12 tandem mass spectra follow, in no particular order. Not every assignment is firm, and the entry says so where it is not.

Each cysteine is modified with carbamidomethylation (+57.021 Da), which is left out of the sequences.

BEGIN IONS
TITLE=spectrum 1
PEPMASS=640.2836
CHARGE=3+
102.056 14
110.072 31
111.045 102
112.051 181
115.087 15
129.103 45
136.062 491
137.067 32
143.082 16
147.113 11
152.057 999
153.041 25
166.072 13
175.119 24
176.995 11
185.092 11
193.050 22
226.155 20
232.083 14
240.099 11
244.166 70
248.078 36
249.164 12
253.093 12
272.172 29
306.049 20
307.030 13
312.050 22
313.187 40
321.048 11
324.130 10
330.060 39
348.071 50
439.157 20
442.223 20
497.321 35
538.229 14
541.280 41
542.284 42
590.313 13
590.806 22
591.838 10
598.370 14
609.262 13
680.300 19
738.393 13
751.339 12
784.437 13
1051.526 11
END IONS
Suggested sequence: ADHDVAAAS(ph)SEGETPKPR with an M+1 precursor (confidence 0.50) or ADHDVAAASS(ph)EGETPKPR with an M+1 precursor (confidence 0.40)
The site of the modification is ambiguous.
Species: Neurospora crassa | Measured neutral mass: 1917.829 Da (M+1 peak)
Identified fragments (top candidate): y4 (497.321) | immonium H (110.072) | y2 (272.172) | y1 (175.119) | b4 (439.157) | b7 (680.300) | b5 (538.229) | immonium E (102.056) | y5 (598.370) | y7 (784.437) | b6 (609.262) | b8 (751.339) | y4++ (249.164) | b3 (324.130)

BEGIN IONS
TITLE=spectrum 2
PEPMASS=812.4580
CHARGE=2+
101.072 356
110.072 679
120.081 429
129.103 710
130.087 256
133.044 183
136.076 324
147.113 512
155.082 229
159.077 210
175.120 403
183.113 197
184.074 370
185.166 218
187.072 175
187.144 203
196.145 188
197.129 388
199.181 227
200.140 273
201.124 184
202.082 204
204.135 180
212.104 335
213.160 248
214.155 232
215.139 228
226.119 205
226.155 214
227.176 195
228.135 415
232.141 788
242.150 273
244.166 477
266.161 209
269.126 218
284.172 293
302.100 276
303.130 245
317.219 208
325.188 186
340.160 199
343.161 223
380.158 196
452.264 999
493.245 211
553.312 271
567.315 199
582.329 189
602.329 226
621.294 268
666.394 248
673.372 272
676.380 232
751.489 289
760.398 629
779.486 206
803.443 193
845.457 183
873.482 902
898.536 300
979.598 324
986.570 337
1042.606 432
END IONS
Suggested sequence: TSNIDLSLILTPAHK with an M+1 precursor (confidence 0.98)
Formula: C72H123N19O23 | Share of listed intensity explained: 27% | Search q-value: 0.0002 | Species: Neurospora crassa | Measured neutral mass: 1622.901 Da (M+1 peak)
Identified fragments: y4 (452.264) | y1-H2O (129.103) | immonium H (110.072) | y1 (147.113) | y9 (979.598) | y2 (284.172) | y5 (553.312) | y1-NH3 (130.087) | y6 (666.394) | b3 (303.130) | internal NID (343.161) | y2-H2O (266.161) | y7 (779.486) | parent-NH3++ (803.443)

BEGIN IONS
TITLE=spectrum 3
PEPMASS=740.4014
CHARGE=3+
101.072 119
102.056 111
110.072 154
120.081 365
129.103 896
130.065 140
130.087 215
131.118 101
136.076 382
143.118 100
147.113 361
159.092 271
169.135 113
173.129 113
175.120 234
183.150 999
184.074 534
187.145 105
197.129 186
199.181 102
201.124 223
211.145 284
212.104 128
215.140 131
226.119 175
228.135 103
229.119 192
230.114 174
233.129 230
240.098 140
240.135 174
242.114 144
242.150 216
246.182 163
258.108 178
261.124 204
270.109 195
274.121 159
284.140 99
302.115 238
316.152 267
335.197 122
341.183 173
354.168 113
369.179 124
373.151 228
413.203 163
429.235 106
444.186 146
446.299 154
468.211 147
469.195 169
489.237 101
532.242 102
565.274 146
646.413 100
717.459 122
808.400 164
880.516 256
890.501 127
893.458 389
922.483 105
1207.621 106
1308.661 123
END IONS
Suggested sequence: PISDLLASITGEKPSSSSISTK with an M+1 precursor (confidence 0.90)
Formula: C95H164N24O36 | Share of listed intensity explained: 34% | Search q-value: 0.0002 | Species: Neurospora crassa | Measured neutral mass: 2218.182 Da (M+1 peak)
Identified fragments: a2 (183.150) | y1-H2O (129.103) | y9 (893.458) | y1 (147.113) | b2 (211.145) | y3-H2O++ (159.092) | internal ISD (316.152) | y1-NH3 (130.087) | b4 (413.203) | y13 (1308.661) | y3 (335.197) | immonium E (102.056) | internal ISDL (429.235) | y12 (1207.621)

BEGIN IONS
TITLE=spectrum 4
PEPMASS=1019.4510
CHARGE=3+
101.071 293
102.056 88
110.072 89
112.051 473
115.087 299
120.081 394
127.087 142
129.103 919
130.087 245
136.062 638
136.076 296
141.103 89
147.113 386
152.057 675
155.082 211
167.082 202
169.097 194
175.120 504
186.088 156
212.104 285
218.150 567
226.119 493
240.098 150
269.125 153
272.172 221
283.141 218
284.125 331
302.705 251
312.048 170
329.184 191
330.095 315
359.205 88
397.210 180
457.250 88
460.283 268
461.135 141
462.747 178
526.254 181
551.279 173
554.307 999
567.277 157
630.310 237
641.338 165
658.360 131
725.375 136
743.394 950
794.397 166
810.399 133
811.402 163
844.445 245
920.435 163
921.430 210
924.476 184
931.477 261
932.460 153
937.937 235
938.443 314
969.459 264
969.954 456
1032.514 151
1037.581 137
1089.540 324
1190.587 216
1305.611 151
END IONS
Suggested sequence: KTAS(ph)RDTS(ph)ILGSTSGQDTGTSTPADLEAK with an M+1 precursor (confidence 0.20) or KT(ph)ASRDTS(ph)ILGSTSGQDTGTSTPADLEAK with an M+1 precursor (confidence 0.10) or KTAS(ph)RDT(ph)SILGSTSGQDTGTSTPADLEAK with an M+1 precursor (confidence 0.05) or KTAS(ph)RDTSILGS(ph)TSGQDTGTSTPADLEAK with an M+1 precursor (confidence 0.05)
The site of the modification is ambiguous.
Measured neutral mass: 3055.331 Da (M+1 peak)
Identified fragments (top candidate): y7 (743.394) | y1-H2O (129.103) | y2 (218.150) | y1 (147.113) | internal PAD (284.125) | y11 (1089.540) | immonium Q (101.071) | y4 (460.283) | y9 (931.477) | y8 (844.445) | y1-NH3 (130.087) | y12 (1190.587) | y3-H2O (329.184) | internal PADLE (526.254) | internal PADL (397.210) | b6-H3PO4 (641.338) | y10 (1032.514) | y13 (1305.611) | y7-H2O (725.375) | immonium E (102.056)

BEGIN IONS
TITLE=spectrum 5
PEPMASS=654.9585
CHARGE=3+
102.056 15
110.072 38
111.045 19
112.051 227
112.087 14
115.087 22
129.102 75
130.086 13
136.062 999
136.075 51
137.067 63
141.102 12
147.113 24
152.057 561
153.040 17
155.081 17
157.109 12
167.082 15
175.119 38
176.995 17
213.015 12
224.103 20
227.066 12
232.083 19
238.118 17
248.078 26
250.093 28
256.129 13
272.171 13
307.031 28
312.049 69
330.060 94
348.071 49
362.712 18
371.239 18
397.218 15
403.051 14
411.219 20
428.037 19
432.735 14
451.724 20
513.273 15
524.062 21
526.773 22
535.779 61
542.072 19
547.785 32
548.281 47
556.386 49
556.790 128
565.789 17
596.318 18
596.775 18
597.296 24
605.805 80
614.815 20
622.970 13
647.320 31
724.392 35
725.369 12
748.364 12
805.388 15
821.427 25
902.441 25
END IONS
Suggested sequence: LRQDT(ph)KS(ph)APGTPQGSMK with an M+1 precursor (confidence 0.90)
Formula: C74H130N24O32P2S | Share of listed intensity explained: 8% | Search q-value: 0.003 | Species: Neurospora crassa | Measured neutral mass: 1961.854 Da (M+1 peak)
Identified fragments: y1-H2O (129.102) | y6 (647.320) | y9 (902.441) | y1 (147.113) | y9++ (451.724) | b5-H3PO4 (596.318) | b6-H3PO4++ (362.712) | y8 (805.388) | b4 (513.273) | immonium R-NH3 (112.087) | y1-NH3 (130.086) | y7 (748.364)

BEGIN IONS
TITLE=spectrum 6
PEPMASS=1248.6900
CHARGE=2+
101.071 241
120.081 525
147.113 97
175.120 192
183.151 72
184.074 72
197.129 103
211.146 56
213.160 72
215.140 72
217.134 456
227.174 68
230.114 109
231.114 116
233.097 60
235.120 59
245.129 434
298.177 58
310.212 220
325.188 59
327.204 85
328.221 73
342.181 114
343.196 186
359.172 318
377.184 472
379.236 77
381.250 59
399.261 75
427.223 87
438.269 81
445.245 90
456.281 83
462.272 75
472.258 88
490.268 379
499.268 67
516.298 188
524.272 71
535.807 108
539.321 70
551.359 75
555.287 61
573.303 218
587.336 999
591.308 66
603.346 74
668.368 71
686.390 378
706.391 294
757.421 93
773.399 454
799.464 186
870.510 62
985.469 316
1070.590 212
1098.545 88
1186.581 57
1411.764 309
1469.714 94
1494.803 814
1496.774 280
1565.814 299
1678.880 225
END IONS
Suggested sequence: FTQIITILAPVLSLPDADAPLMR with an M+1 precursor (confidence 0.99)
Formula: C115H191N27O32S | Share of listed intensity explained: 61% | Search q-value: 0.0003 | Species: Neurospora crassa | Measured neutral mass: 2495.365 Da (M+1 peak)
Identified fragments: y5 (587.336) | y14 (1494.803) | immonium F (120.081) | b3 (377.184) | y7 (773.399) | b4 (490.268) | b6-H2O (686.390) | b3-H2O (359.172) | y9 (985.469) | immonium Q (101.071) | internal PVL (310.212) | y1 (175.120) | y4 (516.298) | internal TQI (343.196) | b7-H2O (799.464) | b2-H2O (231.114) | internal TQ (230.114) | internal PV (197.129) | b4-H2O (472.258) | internal TQII (456.281) | a4 (462.272) | internal TILA (399.261) | b5 (603.346) | internal IT (215.140) | internal LP-CO (183.151) | internal VL (213.160) | internal II (227.174) | y4-NH3 (499.268) | internal LAPV (381.250) | internal TQI-H2O (325.188) | internal SLP (298.177) | internal LP (211.146)

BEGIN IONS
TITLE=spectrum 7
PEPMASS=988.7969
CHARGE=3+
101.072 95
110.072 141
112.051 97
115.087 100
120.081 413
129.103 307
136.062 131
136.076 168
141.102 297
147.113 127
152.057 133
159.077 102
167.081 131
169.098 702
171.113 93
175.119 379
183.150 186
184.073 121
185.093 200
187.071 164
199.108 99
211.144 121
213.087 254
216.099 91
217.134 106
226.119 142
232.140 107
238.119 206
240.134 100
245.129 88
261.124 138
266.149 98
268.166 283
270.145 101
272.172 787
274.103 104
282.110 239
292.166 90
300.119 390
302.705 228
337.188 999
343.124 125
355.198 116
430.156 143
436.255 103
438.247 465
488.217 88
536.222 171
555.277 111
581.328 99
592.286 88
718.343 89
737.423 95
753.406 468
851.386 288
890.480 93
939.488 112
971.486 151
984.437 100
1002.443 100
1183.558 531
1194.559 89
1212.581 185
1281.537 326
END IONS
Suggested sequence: DASSSPSPTATPIP(ox)AVSVPDSMPFAPS(ph)PR with an M+2 precursor (confidence 0.80) or DASSSPSPTATP(ox)IPAVSVPDSMPFAPS(ph)PR with an M+2 precursor (confidence 0.05)
The site of the modification is ambiguous.
Species: Neurospora crassa | Measured neutral mass: 2963.369 Da (M+2 peak)
Identified fragments (top candidate): y2 (272.172) | y11-H3PO4 (1183.558) | y7-H3PO4 (753.406) | y4-H3PO4 (438.247) | immonium F (120.081) | internal PDS (300.119) | y1 (175.119) | y11 (1281.537) | y7 (851.386) | internal PDS-H2O (282.110) | b13 (1212.581) | y4 (536.222) | b2 (187.071) | y9-H3PO4 (971.486) | b5-H2O (430.156) | b4-H2O (343.124) | internal PSPTAT (555.277) | b3 (274.103) | a2 (159.077) | internal PTA (270.145) | b11-H2O (984.437) | b11 (1002.443) | internal PTATPI (581.328) | b13-H2O (1194.559) | y11-H3PO4++ (592.286)

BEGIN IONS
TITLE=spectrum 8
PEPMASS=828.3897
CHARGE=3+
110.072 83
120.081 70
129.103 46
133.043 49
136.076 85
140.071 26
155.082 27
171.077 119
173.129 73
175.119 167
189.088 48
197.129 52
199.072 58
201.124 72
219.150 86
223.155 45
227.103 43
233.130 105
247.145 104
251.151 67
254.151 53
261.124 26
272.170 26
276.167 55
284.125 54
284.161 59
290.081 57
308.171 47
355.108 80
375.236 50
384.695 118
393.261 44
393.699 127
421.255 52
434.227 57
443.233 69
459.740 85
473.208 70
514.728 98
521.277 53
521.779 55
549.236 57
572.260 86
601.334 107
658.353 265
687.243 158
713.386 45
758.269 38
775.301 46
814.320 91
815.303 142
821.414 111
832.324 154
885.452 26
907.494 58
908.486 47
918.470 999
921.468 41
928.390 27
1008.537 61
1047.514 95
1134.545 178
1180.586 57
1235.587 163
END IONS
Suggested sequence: QTCENAAGLTSLTSEPYGPEVTR with an M+2 precursor (confidence 0.99)
Formula: C103H165N29O40S | Share of listed intensity explained: 63% | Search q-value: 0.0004 | Species: Neurospora crassa | Measured neutral mass: 2482.147 Da (M+2 peak)
Identified fragments: y8 (918.470) | y6 (658.353) | y10 (1134.545) | y1 (175.119) | y11 (1235.587) | b6-NH3 (687.243) | b8 (832.324) | b8-NH3 (815.303) | internal TS-H2O (171.077) | y7 (821.414) | y5 (601.334) | internal PY-CO (233.130) | y9 (1047.514) | b8-H2O (814.320) | immonium Y (136.076) | y8++ (459.740) | internal SL-CO (173.129) | internal SL (201.124) | internal CE (290.081) | y2 (276.167) | internal GPE (284.125) | y3 (375.236) | immonium C(cam) (133.043) | internal TS (189.088) | b7 (775.301) | internal EP (227.103) | b9-NH3 (928.390) | internal GP (155.082) | internal PY (261.124)

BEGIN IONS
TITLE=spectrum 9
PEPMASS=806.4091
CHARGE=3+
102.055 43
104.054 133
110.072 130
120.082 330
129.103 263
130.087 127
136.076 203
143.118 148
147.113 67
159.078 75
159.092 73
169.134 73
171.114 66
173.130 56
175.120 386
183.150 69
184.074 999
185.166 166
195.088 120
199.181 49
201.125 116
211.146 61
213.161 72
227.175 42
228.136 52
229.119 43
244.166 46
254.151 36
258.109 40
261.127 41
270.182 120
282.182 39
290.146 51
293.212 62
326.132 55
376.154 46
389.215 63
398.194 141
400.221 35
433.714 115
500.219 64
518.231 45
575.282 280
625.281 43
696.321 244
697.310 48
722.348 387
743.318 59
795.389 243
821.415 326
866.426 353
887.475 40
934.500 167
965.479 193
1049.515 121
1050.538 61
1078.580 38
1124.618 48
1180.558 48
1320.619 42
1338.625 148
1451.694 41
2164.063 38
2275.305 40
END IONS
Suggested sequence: GHMLADAVAVIGTMDLVFGEVDR with an M+1 precursor (confidence 0.99)
Formula: C105H170N28O33S2 | Share of listed intensity explained: 64% | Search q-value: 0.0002 | Species: Neurospora crassa | Measured neutral mass: 2416.205 Da (M+1 peak)
Identified fragments: y6 (722.348) | y1 (175.120) | b9 (866.426) | immonium F (120.082) | y7 (821.415) | y5 (575.282) | b7 (696.321) | b8 (795.389) | b10 (965.479) | y8 (934.500) | internal VI-CO (185.166) | y12 (1338.625) | internal AV-CO (143.118) | b8++ (398.194) | immonium M (104.054) | immonium H (110.072) | y9 (1049.515) | internal VAV (270.182) | b2 (195.088) | internal DL-CO (201.125) | b9++ (433.714) | internal GT (159.078) | internal VI (213.161) | internal AV (171.114) | y3 (389.215) | b3 (326.132) | y2 (290.146) | y10 (1180.558) | internal DL (229.119) | b6 (625.281) | immonium E (102.055) | y12-H2O (1320.619) | y13 (1451.694) | y17-H2O++ (887.475) | internal ADA (258.109) | b11 (1078.580)

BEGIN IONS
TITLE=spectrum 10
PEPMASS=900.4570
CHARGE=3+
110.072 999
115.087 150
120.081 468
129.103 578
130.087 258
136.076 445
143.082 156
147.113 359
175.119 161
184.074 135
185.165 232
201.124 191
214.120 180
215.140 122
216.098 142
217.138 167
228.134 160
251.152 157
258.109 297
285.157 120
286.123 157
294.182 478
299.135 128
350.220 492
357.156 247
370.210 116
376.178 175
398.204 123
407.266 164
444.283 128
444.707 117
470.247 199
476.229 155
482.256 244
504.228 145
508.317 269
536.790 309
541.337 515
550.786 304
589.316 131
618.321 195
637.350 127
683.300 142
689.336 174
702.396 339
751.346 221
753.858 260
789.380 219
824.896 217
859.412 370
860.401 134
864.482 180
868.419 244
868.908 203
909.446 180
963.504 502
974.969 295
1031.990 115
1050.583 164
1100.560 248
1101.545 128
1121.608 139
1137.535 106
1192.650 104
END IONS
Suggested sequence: VLHIDRNDHYGGEAASVNLETLFK with an M+1 precursor (confidence 0.99)
Formula: C119H184N34O38 | Share of listed intensity explained: 67% | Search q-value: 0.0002 | Species: Neurospora crassa | Measured neutral mass: 2698.349 Da (M+1 peak)
Identified fragments: immonium H (110.072) | y1-H2O (129.103) | b8 (963.504) | b3 (350.220) | y2 (294.182) | immonium F (120.081) | immonium Y (136.076) | b16-H2O++ (859.412) | y1 (147.113) | b9++ (550.786) | internal GEA (258.109) | b18++ (974.969) | y4 (508.317) | b13++ (753.858) | y1-NH3 (130.087) | b9 (1100.560) | b16++ (868.419) | b8++ (482.256) | a2 (185.165) | b14++ (789.380) | b15++ (824.896) | y7 (864.482) | b17-NH3++ (909.446) | internal VN (214.120) | b12++ (689.336) | y9 (1050.583) | y3 (407.266) | internal NL (228.134) | internal LH (251.152) | internal AA (143.082) | internal AA-CO (115.087) | y10 (1121.608) | y5 (637.350) | internal TL (215.140) | b21-H2O++ (1137.535) | y11 (1192.650)

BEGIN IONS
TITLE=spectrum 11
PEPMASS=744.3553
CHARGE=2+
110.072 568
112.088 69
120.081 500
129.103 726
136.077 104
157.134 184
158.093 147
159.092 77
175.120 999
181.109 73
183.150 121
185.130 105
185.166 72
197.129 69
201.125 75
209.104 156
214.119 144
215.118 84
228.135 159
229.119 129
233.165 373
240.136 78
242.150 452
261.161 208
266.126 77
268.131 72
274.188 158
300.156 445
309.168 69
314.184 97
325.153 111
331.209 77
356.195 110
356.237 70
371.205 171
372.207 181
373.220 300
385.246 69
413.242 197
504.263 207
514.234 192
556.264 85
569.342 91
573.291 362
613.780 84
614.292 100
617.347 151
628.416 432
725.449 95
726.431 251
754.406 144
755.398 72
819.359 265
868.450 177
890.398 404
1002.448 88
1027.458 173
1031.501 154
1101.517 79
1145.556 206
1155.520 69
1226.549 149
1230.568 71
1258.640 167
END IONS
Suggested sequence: FLAGAHAMDNHFR with an M+1 precursor (confidence 0.99)
Formula: C66H95N21O17S | Share of listed intensity explained: 45% | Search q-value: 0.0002 | Species: Neurospora crassa | Measured neutral mass: 1486.696 Da (M+1 peak)
Identified fragments: y1 (175.120) | immonium H (110.072) | immonium F (120.081) | internal LAG (242.150) | y7 (890.398) | a2 (233.165) | y4 (573.291) | y6 (819.359) | b2 (261.161) | y8++ (514.234) | y8 (1027.458) | b4-H2O (371.205) | y11 (1226.549) | y1-NH3 (158.093) | b3-H2O (314.184) | y4-NH3 (556.264) | y11++ (613.780) | internal GAH (266.126) | y10 (1155.520) | immonium R-NH3 (112.088)

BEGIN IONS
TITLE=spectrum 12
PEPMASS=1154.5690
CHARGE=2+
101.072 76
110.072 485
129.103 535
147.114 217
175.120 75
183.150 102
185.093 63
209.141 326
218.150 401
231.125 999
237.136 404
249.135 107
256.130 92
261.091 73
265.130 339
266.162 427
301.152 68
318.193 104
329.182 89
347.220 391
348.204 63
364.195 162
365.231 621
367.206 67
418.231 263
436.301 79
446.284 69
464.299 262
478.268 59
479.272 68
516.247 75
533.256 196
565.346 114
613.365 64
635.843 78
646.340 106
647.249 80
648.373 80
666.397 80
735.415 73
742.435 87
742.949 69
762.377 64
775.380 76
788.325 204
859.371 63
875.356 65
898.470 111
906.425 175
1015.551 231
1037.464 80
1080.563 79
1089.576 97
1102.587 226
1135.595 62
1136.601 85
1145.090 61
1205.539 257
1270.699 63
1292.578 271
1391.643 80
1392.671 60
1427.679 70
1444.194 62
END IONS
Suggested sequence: KHVVTTSYVSPAMMELDAEAK with an M+1 precursor (confidence 0.99)
Formula: C100H163N25O33S2 | Share of listed intensity explained: 68% | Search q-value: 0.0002 | Species: Neurospora crassa | Measured neutral mass: 2307.123 Da (M+1 peak)
Identified fragments: b3 (365.231) | y1-H2O (129.103) | immonium H (110.072) | b2 (266.162) | internal HV (237.136) | y2 (218.150) | b3-H2O (347.220) | internal HV-CO (209.141) | y12 (1292.578) | y4 (418.231) | b4 (464.299) | y11 (1205.539) | b9 (1015.551) | b10 (1102.587) | y1 (147.114) | y5 (533.256) | y8 (906.425) | b5 (565.346) | b8-H2O (898.470) | b2-NH3 (249.135) | y6 (646.340) | internal SPA (256.130) | y3-H2O (329.182) | y9 (1037.464) | b6 (666.397) | y13 (1391.643) | b6-H2O (648.373) | a4 (436.301) | b12++ (635.843) | y7 (775.380) | b7-H2O (735.415) | internal ME (261.091) | b4-H2O (446.284) | b12 (1270.699) | internal SP (185.093) | b3-NH3 (348.204)

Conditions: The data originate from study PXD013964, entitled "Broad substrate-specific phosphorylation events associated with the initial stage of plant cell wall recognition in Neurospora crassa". The sample analysed here came from Neurospora crassa. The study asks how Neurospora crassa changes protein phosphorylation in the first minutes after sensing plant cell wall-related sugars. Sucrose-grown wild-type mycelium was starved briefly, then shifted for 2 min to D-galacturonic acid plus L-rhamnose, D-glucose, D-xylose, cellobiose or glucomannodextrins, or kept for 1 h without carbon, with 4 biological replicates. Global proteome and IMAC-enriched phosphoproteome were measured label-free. The peptides come from proteins digested with trypsin. Acquisition instrument: Q Exactive.